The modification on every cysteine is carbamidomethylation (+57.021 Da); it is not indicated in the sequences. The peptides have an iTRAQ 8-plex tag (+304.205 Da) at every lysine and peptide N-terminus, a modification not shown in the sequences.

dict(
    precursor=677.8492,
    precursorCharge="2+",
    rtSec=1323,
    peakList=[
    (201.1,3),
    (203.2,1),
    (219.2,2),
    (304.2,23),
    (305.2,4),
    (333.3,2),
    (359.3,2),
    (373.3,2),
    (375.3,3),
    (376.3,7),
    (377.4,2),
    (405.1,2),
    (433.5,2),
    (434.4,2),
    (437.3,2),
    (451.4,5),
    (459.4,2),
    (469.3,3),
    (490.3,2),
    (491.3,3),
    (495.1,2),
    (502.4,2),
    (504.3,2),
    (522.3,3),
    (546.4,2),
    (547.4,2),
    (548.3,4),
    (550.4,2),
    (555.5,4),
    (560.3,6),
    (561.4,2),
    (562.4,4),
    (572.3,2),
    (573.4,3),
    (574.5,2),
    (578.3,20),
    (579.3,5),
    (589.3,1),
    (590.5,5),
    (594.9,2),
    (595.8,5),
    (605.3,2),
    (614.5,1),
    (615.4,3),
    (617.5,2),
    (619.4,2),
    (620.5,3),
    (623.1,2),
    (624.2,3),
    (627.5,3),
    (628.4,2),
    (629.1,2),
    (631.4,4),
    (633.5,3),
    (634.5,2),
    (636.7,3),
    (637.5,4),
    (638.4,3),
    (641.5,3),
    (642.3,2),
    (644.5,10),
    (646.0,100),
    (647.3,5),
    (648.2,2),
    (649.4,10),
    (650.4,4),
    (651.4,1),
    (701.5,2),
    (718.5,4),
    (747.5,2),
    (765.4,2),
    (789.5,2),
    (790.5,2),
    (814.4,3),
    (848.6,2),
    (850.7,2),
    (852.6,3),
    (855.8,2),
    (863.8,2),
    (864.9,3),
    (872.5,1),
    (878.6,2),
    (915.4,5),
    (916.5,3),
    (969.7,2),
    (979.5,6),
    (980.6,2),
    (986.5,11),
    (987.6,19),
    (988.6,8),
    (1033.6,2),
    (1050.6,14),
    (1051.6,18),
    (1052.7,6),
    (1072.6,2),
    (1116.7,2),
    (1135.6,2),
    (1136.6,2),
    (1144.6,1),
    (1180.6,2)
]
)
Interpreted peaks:
- y(2), 304.2
- y(5), 637.5
- y(6), 765.4
- y(7), 878.6
- y(8), 979.5
- y(8)^2, 490.3
- b(1), 376.3
- b(3), 590.5
- b(4), 718.5
- b(7), 1051.6
- y(4)-H2O, 548.3
- a(3), 562.4
- b(1) isotope, 377.4
- y(8) isotope, 980.6
- b(7) isotope, 1052.7
Sequence: ATLQAM(+15.99)DER
How sure: almost certain, 99%
Mods: oxidation on M6; Bonds covered: 5 of 8; Residues the ladder does not order: A5-D7, E8-R9

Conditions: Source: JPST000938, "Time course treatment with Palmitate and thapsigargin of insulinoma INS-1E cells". The sample under study is from Rattus rattus. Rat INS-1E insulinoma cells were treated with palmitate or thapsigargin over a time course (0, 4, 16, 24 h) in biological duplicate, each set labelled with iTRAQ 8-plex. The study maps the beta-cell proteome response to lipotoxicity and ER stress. Recorded for this sample: material: INS-1E insulinoma cells; strain: INS-1E. Digestion enzyme: trypsin. Instrument = LTQ Orbitrap Velos; fragmentation = CID. Fragment m/z values are accurate only to about 0.5.